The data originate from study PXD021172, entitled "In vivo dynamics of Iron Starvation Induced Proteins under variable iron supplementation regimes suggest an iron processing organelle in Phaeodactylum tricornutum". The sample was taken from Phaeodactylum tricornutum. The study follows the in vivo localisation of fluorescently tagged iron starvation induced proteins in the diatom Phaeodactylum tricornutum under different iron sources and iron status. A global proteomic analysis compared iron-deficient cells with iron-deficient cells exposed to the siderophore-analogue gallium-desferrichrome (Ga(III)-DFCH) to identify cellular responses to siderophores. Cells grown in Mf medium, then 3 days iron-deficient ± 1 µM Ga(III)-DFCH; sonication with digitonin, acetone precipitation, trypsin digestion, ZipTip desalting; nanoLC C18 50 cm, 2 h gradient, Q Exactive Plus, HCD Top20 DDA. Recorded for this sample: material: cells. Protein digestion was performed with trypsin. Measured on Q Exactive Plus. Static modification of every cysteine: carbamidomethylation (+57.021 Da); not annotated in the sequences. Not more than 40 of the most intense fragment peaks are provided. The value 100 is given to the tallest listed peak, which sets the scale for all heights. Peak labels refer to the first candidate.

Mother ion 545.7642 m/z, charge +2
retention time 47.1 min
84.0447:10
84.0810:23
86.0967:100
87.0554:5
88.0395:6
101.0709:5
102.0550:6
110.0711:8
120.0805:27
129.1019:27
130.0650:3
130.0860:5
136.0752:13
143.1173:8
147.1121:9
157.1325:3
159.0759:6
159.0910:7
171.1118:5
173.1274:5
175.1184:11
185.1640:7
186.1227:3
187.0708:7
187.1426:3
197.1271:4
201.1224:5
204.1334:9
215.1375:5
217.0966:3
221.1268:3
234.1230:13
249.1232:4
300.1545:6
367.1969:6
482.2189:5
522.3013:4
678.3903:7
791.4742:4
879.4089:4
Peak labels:
147.11  y1
204.13  y2
367.20  y3
482.22  y4
129.10  y1-H2O
130.09  y1-NH3
186.12  y2-H2O
87.06  a1
234.12  a2
84.08  imm K-NH3
88.04  imm D
120.08  imm F
136.08  imm Y
Plausible peptides:
1. NFTFVDYGK (confidence 99%)
PTMs: none; Calculated monoisotopic mass: 1089.5131 Da; Bonds covered: 4 of 8; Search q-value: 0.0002; Source protein: THIF-type NAD/FAD binding fold domain-containing protein (PTTT1_LOCUS737, A0A8J9SWX4); Observed mass: 1089.514 Da; Order not fixed by the main ion series: N1-V5